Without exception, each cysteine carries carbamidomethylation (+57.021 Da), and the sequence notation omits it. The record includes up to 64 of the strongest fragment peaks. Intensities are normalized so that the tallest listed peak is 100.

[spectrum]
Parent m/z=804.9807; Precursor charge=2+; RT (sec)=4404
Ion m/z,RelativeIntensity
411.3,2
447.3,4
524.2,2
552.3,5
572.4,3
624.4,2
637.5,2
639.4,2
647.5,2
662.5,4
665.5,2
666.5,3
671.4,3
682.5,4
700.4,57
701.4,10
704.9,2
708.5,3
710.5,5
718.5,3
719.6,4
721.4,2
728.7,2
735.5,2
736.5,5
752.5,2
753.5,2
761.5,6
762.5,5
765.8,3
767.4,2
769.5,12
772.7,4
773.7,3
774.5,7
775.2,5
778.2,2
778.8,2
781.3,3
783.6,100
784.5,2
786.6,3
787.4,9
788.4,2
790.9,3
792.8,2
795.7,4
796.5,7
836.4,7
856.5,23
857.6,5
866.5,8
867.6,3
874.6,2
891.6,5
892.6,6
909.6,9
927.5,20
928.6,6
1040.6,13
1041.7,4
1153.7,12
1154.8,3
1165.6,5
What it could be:
1. [Carbamyl]-GGKGILLAGVPGVSRGK [25%]
2. GGK[Carbamyl]GILLAGVPGVSRGK [15%]
Assignments (first sequence):
447.3 y4
552.3 b6-NH3
662.5 y14^2+
665.5 b7-NH3
700.4 y7
701.4 y7 isotope
735.5 b8-H2O
736.5 b8-NH3
753.5 b8
856.5 y9
857.6 y9 isotope
891.6 b10-H2O
892.6 b10-NH3
909.6 b10
927.5 y10
928.6 y10 isotope
1040.6 y11
1041.7 y11 isotope
1153.7 y12
1154.8 y12 isotope

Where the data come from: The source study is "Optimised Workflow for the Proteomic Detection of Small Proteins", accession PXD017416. Species of origin: Bacillus subtilis subsp. subtilis str. 168. The protease here was trypsin. MS2 fragmentation method: CID. Expect fragment mass errors of up to 0.5 m/z.